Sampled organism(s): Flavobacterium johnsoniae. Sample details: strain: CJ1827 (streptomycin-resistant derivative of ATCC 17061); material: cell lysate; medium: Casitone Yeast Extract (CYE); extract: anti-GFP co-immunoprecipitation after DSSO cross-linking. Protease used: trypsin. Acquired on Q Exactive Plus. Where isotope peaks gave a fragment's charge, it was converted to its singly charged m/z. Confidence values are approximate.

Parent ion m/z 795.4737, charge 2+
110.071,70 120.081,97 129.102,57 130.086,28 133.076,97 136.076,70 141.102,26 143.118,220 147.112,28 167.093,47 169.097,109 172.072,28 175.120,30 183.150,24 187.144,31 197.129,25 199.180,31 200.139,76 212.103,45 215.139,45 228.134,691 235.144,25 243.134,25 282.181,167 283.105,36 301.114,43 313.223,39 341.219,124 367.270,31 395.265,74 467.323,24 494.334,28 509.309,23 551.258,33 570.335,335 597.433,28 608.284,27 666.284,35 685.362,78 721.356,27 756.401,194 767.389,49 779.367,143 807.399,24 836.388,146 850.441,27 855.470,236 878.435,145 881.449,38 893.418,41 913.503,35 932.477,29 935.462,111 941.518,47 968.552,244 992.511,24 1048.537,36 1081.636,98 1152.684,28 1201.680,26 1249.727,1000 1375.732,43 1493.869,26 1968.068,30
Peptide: [Carbamidomethyl]-LGIPAIIVADGPAGLR
Conf.: 75%
Interpreted peaks: 175.120 = y1 +R, 570.335 = y6, 685.362 = y7 +D, 756.401 = y8 +A, 855.470 = y9 +V, 968.552 = y10 +I, 1081.636 = y11 +I, 1152.684 = y12 +A, 1249.727 = y13 +P, 228.134 = b2 +[Carbamidomethyl]-LG, 341.219 = b3 +I, 509.309 = b5 +PA, 143.118 = a1, 200.139 = a2, 313.223 = a3, 141.102 = internal-PA-CO, 169.097 = internal-PA, 282.181 = internal-IPA, 395.265 = internal-IPAI, 494.334 = internal-PAIIV